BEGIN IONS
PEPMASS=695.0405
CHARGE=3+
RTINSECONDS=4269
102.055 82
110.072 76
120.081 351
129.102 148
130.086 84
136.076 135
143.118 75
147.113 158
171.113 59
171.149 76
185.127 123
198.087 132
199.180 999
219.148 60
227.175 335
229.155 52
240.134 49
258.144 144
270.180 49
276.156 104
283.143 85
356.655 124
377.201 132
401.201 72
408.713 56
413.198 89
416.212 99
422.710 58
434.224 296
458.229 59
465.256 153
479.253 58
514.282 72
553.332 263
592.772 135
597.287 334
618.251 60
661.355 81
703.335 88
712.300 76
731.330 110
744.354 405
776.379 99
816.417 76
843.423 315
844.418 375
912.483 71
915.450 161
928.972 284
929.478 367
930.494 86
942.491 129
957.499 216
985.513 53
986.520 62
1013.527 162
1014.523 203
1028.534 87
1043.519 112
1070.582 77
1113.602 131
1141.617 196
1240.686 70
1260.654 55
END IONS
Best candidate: IISSD(+57.02)RDLLAVVFYGTEK
Chance of being right: 35%
Other contenders: IISSDRD(+57.02)LLAVVFYGTEK, probability 35%; none of these, probability 30%
Assigned peaks (top candidate): a2 199.180, y6 744.354, b7 844.418, y16^2 iso1 929.478, F immonium 120.081, b2 227.175, y5 597.287, y7 843.423, y4 434.224, y16^2 928.972, b8 957.499, y9 iso1 1014.523, b10 1141.617, y9 1013.527, y1 147.113, y1-H2O 129.102, y2-H2O 258.144, Y immonium 136.076, y3 377.201, y8 942.491, LA internal 185.127, y2 276.156, y4-H2O 416.212, y1-NH3 130.086, E immonium 102.055, b9 1070.582, a7 816.417, AV-CO internal 143.118, b11 1240.686, AV internal 171.113, b7^2 422.710, b8^2 479.253, y17^2 985.513, AVV internal 270.180

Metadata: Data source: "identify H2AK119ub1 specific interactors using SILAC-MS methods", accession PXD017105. The sample was taken from Homo sapiens. Sample details: strain: HEK293T; material: nuclear extract pull-down; extract: mononucleosome pull-down, in-gel digest; bait: H2AK119ub1 mononucleosome and unmodified H2A mononucleosome mixed. The proteins had been digested by trypsin. Peptides were fragmented with HCD and the spectra were recorded on Q Exactive.